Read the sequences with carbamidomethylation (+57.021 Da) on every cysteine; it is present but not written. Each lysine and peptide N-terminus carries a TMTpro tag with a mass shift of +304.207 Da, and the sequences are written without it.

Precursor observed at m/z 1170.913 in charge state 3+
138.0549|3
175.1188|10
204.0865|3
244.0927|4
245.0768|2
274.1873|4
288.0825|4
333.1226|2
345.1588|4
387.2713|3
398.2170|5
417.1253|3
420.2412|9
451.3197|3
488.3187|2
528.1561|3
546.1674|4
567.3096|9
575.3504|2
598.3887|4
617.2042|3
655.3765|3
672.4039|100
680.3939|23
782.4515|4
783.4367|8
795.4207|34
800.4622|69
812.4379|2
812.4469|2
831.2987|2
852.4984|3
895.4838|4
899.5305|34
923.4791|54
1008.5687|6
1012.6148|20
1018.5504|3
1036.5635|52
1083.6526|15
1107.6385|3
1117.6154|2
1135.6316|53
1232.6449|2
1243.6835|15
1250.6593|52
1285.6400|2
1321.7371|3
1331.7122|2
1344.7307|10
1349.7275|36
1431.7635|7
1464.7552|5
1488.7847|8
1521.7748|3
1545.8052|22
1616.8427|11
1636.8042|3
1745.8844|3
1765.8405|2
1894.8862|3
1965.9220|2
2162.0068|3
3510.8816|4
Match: DFLDQLVDVDGDEEAGGSTCALVQPSTIVR, probability 99%
Modified residues: only the fixed ones; Calculated mass: 3509.7156 Da; Explained intensity: 95%; Cleavages seen: 29 of 29; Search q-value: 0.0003; Protein: RAS protein activator like 1 (Rasal1, D3ZHY9); Position in protein: 539-568
Annotation: 175.12 [y1] | 244.09 [int(DQ)] | 245.08 [int(DE)] | 274.19 [y2] | 288.08 [int(DGD)] | 333.12 [int(TCA)] | 345.16 [int(CAL)] | 387.27 [y3] | 417.13 [int(DGDE)] | 420.24 [b1] | 488.32 [y4] | 567.31 [b2] | 575.35 [y5] | 655.38 [y6-NH3] | 672.40 [y6] | 680.39 [b3] | 782.45 [y7-H2O] | 783.44 [y7-NH3] | 795.42 [b4] | 800.46 [y7] | 895.48 [a5] | 899.53 [y8] | 923.48 [b5] | 1008.57 [a6] | 1012.61 [y9] | 1018.55 [b6-H2O] | 1036.56 [b6] | 1083.65 [y10] | 1107.64 [a7] | 1117.62 [b7-H2O] | 1135.63 [b7] | 1232.64 [b8-H2O] | 1243.68 [y11] | 1250.66 [b8] | 1321.74 [a9] | 1331.71 [b9-H2O] | 1344.73 [y12] | 1349.73 [b9] | 1431.76 [y13] | 1464.76 [b10] | 1488.78 [y14] | 1521.77 [b11] | 1545.81 [y15] | 1616.84 [y16] | 1636.80 [b12] | 1745.88 [y17] | 1765.84 [b13] | 1894.89 [b14] | 1965.92 [b15] | 2162.01 [y21]

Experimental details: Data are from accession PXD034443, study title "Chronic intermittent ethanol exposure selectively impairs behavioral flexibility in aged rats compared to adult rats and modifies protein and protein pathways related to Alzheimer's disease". The specimen is from Rattus norvegicus. The sample: material: hippocampus; time: young adult (8 weeks old at start); tmt mix: ethanol gavage and water gavage rats; fraction: 15. Protease used: trypsin. The spectra were recorded on Q Exactive HF.